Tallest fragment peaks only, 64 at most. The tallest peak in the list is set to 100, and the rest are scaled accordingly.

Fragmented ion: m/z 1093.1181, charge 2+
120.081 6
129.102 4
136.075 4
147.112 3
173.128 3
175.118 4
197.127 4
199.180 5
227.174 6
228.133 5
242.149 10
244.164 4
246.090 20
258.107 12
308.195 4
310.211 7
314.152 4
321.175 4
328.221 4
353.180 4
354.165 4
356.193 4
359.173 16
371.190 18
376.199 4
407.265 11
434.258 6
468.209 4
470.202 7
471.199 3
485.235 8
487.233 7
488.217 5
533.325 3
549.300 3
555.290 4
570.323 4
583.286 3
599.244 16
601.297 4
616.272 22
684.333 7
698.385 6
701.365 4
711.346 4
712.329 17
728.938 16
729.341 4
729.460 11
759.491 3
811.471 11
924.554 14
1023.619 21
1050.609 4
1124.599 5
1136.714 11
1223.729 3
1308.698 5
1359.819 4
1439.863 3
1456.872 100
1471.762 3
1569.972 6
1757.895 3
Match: MNLQEIPPLVYQLLVLSSK
Confidence: very high, 99%
Not ruled out: none found
Chemical formula: C101H169N23O28S | Calculated monoisotopic mass: 2184.2228 Da | Mass error: -0.5 ppm | Matched intensity: 68% | Bonds covered: 12 of 18 | Protein match: Fanconi anemia group I protein (FANCI, Q9NVI1) | Protein positions: 205-223 | Organism: Homo sapiens | Precursor neutral mass: 2184.222 Da | Stretches of unproven order: M1-N2, P8-V10, Y11-Q12
Ion assignments:
129.102: y1-H2O
136.075: imm Y
147.112: y1
199.180: LL-CO internal
227.174: LL internal
228.133: NL internal
242.149: LQ internal
246.090: b2
258.107: QE internal
308.195: IPP internal
310.211: PLV internal
321.175: y3
353.180: LQE-H2O internal
356.193: NLQ internal
359.173: b3
371.190: LQE internal
407.265: PPLV internal
434.258: y4
470.202: b4-NH3
485.235: NLQE internal
487.233: b4
533.325: y5
570.323: PPLVY internal
599.244: b5-NH3
616.272: b5
698.385: PPLVYQ internal
711.346: b6-H2O
712.329: b6-NH3
728.938: y13++
759.491: y7
1050.609: y9
1359.819: y12
1456.872: y13

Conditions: The sample is from Homo sapiens. Sample conditions: run type: fraction series; strain: HEK293; material: cells; dose: 1 mg peptide; fraction: 03. Proteins were subjected to digestion with trypsin. Fragmentation was done with HCD.